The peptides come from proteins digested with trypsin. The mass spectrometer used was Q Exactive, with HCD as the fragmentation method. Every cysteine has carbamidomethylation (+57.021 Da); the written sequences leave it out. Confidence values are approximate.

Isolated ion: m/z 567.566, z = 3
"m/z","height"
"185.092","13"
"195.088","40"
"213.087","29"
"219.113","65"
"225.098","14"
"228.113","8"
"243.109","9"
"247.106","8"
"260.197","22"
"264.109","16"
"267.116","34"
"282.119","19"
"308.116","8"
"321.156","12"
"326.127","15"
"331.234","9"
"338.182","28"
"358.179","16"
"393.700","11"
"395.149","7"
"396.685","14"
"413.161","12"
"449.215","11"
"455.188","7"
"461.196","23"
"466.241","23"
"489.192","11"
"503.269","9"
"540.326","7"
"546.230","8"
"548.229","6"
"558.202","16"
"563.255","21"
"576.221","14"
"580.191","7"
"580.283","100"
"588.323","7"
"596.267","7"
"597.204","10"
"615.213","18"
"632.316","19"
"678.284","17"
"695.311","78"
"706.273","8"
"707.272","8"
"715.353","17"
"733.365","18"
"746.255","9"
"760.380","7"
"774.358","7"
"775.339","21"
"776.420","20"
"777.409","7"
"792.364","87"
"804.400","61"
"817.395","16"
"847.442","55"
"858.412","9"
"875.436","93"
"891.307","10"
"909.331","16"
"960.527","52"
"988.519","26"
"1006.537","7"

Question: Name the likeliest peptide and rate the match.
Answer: YMGHSMSDPDNQYR
Confidence: 99%

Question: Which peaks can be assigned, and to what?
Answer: [(264.109, "internal-GHS-H2O"), (267.116, "a2"), (282.119, "internal-GHS"), (321.156, "y2-NH3"), (326.127, "internal-MGH"), (338.182, "y2"), (396.685, "y6^2"), (413.161, "internal-MGHS"), (449.215, "y3-NH3"), (455.188, "internal-PDNQ"), (461.196, "a4"), (466.241, "y3"), (489.192, "b4"), (548.229, "a5"), (563.255, "y4-NH3"), (576.221, "b5"), (580.283, "y4"), (678.284, "y5-NH3"), (695.311, "y5"), (774.358, "y6-H2O"), (775.339, "y6-NH3"), (792.364, "y6"), (891.307, "b8-H2O"), (909.331, "b8")]
Another precursor seems to contribute: RAFQETAALK, 2+, precursor 567.82. Ions: y2 260.197, y3 331.234, b4 503.269, b5 632.316, b6 733.365, b7 804.400, b8 875.436, b9 988.519